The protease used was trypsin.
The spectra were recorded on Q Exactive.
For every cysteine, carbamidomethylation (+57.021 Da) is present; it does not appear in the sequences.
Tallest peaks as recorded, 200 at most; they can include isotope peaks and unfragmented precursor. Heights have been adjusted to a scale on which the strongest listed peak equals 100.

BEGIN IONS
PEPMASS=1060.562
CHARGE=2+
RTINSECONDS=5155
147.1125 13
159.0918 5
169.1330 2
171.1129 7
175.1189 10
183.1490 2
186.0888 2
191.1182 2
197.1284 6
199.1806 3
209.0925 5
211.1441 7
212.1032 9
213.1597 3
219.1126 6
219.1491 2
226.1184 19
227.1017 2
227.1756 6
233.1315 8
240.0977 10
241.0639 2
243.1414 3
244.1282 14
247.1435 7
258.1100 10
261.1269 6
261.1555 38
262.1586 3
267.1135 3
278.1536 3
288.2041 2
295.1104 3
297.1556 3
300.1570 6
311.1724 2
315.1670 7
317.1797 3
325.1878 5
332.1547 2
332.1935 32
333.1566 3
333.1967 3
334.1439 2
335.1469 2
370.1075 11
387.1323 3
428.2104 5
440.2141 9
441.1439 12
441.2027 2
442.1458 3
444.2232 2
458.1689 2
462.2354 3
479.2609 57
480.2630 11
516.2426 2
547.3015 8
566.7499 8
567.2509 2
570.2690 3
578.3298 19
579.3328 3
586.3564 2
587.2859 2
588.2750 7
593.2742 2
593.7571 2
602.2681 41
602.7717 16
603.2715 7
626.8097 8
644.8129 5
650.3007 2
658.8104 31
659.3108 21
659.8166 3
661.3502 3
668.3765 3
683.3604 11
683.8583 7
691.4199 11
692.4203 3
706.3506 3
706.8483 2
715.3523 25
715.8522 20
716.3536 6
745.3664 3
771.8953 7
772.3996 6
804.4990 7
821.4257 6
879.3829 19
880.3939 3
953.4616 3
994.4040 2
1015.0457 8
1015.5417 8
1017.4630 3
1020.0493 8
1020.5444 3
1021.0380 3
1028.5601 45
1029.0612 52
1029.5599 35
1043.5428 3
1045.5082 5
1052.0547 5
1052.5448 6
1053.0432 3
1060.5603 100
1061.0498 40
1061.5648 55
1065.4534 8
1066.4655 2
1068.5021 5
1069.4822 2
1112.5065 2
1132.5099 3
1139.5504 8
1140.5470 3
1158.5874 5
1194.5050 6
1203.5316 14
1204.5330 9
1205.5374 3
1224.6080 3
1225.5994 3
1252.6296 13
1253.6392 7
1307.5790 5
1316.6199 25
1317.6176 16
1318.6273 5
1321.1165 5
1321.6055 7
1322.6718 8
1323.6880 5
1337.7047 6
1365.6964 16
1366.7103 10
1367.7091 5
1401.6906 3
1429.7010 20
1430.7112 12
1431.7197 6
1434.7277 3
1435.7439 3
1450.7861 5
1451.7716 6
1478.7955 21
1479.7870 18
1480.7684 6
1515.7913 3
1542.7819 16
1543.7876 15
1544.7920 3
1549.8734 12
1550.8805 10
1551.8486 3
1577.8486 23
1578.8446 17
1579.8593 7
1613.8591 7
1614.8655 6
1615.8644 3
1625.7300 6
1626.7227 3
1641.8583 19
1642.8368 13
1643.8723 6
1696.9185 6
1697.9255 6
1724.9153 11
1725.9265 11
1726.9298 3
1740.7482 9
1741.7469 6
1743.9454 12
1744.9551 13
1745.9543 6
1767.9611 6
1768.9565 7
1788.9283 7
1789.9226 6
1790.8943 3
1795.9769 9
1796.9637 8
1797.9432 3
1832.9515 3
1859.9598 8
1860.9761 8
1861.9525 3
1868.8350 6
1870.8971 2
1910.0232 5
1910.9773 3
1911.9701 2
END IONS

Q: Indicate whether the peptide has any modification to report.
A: Yes. To report: oxidation on M1.

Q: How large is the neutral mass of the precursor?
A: Mass (neutral) 2119.109 Da, computed as (m/z − 1.00728) × 2.

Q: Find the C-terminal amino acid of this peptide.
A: K (lysine).

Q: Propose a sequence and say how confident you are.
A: M(ox)LNEDELRDAILLVFANK
How sure: secure

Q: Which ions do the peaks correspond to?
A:
mz,ion
1060.5603,precursor++
479.2609,y4
1029.0612,precursor-CH4SO++ M+1
1028.5601,precursor-CH4SO++
602.2681,b10++
261.1555,y2
1029.5599,precursor-CH4SO++ M+2
332.1935,y3
658.8104,b11++
1316.6199,b11
715.3523,b12++
1577.8486,b14-CH4SO
659.3108,b11++ M+1
1429.7010,b12
715.8522,b12++ M+1
1641.8583,b14
578.3298,y5
1578.8446,b14-CH4SO M+1
1317.6176,b11 M+1
1365.6964,b12-CH4SO
602.7717,b10++ M+1
1542.7819,b13
1543.7876,b13 M+1
1203.5316,b10
244.1282,y2-NH3
147.1125,y1
1430.7112,b12 M+1
1724.9153,b15-CH4SO
691.4199,y6
1725.9265,b15-CH4SO M+1
480.2630,y4 M+1
1366.7103,b12-CH4SO M+1
440.2141,b4-CH4SO
1204.5330,b10 M+1
1859.9598,b16
1860.9761,b16 M+1
566.7499,b9++
233.1315,a2
1788.9283,b15
247.1435,int. VF
603.2715,b10++ M+2
315.1670,y3-NH3
1613.8591,a14
804.4990,y7
1579.8593,b14-CH4SO M+2
771.8953,b13++
219.1126,int. FA
1614.8655,a14 M+1
227.1756,int. IL
772.3996,b13++ M+1
1789.9226,b15 M+1
300.1570,int. DAI
1431.7197,b12 M+2
197.1284,b2-CH4SO
716.3536,b12++ M+2
261.1269,b2
821.4257,b14++
1318.6273,b11 M+2
1367.7091,b12-CH4SO M+2
1068.5021,b9-CH4SO
1726.9298,b15-CH4SO M+2
462.2354,y4-NH3
579.3328,y5 M+1
1544.7920,b13 M+2
213.1597,int. LV
333.1967,y3 M+1
199.1806,int. IL-CO
692.4203,y6 M+1
333.1566,int. FAN
1017.4630,b8
659.8166,b11++ M+2
706.3506,b12-H2O++
1205.5374,b10 M+2
262.1586,y2 M+1
1615.8644,a14 M+2
311.1724,b3-CH4SO
219.1491,int. VF-CO
593.7571,b10-NH3++
650.3007,b11-NH3++
186.0888,int. AN
191.1182,int. FA-CO
567.2509,b9++ M+1
706.8483,b12-H2O++ M+1

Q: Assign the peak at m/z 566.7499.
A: m/z: 566.7499 | Ion: b9++ | Description: the first 9 residues (MLNEDELRD), charge 2+

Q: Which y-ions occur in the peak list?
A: y1, y2, y3, y4, y5, y6 and y7.

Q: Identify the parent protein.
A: Uncharacterized protein (DPMN_059123, A0A9D4C3D2), residues 56 to 73.